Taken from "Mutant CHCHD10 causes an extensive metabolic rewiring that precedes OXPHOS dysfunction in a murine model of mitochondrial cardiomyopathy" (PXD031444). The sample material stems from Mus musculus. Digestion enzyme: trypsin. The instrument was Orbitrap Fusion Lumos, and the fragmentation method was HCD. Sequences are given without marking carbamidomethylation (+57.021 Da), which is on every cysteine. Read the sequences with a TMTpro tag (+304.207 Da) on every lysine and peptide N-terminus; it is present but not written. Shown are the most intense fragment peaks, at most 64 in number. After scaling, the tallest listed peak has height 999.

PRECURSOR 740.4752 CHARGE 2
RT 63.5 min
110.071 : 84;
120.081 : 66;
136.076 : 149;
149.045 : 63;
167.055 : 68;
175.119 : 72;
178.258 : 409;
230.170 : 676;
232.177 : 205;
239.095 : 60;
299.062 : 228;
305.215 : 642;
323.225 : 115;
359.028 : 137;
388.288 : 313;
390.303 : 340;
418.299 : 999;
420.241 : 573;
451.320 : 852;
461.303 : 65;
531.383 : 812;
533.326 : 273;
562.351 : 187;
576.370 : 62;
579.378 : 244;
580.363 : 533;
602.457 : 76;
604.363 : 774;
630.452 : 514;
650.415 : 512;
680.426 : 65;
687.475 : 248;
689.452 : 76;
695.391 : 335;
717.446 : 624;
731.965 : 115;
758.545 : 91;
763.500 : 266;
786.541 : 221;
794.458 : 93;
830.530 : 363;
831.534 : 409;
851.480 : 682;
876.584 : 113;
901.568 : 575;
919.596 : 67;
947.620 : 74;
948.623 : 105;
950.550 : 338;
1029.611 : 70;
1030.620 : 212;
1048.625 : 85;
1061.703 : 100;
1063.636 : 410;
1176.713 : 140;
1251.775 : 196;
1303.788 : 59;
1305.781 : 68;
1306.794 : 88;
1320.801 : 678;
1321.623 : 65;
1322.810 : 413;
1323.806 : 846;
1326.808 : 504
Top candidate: DLAIIAQK
Confidence: high
PTMs: only the fixed ones
Intensity explained: 33%
Order not fixed by the main ion series: none
Assigned peaks:
305.215  whole tag
420.241  b1
451.320  y1
533.326  b2
562.351  y2-NH3
576.370  a3
579.378  y2
604.363  b3
650.415  y3
689.452  a4
717.446  b4
731.965  precursor-NH3++
763.500  y4
830.530  b5
876.584  y5
901.568  b6
947.620  y6